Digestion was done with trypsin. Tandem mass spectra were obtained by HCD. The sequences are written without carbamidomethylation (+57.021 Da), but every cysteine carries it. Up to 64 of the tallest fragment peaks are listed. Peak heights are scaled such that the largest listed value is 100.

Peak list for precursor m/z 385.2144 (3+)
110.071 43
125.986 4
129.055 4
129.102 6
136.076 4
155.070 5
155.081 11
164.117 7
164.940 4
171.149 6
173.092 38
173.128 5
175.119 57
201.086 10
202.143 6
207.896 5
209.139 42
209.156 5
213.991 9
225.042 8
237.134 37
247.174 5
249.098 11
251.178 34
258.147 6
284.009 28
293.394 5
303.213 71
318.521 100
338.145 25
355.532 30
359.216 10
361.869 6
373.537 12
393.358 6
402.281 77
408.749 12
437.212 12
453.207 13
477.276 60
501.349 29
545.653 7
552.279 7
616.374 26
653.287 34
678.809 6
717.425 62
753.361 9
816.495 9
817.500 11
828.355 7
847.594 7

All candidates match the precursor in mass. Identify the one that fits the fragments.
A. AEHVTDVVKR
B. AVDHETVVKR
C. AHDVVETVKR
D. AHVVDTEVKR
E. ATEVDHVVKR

The answer is A. b and y ions matched: 15 for A, 6 for B, 3 for C, 3 for D and 7 for E.

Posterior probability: 0.99
Annotation: 110.071: imm(H); 173.092: a2; 175.119: y1; 201.086: b2; 209.139: internal-HV-CO; 237.134: internal-HV; 251.178: y4^2; 303.213: y2; 318.521: y8^3; 338.145: b3; 359.216: y6^2; 402.281: y3; 408.749: y7^2; 437.212: b4; 453.207: internal-HVTD; 477.276: y8^2; 501.349: y4; 616.374: y5; 653.287: b6; 717.425: y6; 816.495: y7